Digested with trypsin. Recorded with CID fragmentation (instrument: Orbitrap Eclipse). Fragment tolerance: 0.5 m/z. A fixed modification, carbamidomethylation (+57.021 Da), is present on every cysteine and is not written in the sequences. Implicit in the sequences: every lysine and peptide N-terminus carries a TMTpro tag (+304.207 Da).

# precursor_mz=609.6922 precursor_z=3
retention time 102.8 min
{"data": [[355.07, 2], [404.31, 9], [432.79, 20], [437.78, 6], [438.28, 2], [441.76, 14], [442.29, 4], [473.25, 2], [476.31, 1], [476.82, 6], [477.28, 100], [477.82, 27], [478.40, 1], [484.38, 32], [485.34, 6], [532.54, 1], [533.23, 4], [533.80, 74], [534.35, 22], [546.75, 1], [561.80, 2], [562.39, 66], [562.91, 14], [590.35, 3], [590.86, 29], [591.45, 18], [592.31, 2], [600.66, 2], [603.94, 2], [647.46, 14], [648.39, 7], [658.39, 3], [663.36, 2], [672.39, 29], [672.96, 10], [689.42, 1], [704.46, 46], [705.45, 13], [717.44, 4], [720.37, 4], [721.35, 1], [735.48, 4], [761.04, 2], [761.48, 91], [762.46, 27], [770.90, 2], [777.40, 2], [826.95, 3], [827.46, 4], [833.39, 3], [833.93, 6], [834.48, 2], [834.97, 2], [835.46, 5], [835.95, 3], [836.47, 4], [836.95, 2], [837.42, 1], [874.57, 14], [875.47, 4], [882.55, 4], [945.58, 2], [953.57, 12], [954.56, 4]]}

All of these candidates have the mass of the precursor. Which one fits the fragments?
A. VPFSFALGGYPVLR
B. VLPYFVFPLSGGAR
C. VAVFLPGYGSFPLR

A fits best. How many b and y ions match? 14 for A, 2 for B and 4 for C.

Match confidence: 0.90
Peak assignments:
| m/z | ion |
|---|---|
| 484.38 | y4 |
| 647.46 | y5 |
| 704.46 | y6 |
| 761.48 | y7 |
| 874.57 | y8 |
| 437.78 | y8^2 |
| 945.58 | y9 |
| 590.35 | y11^2 |
| 404.31 | b1 |
| 735.48 | b4 |
| 882.55 | b5 |
| 441.76 | b5^2 |
| 953.57 | b6 |
| 477.28 | b6^2 |
| 533.80 | b7^2 |
| 562.39 | b8^2 |
| 672.39 | b10^2 |
| 717.44 | b4-18 |
| 485.34 | y4 iso1 |
| 705.45 | y6 iso1 |
| 762.46 | y7 iso1 |
| 875.47 | y8 iso1 |
| 954.56 | b6 iso1 |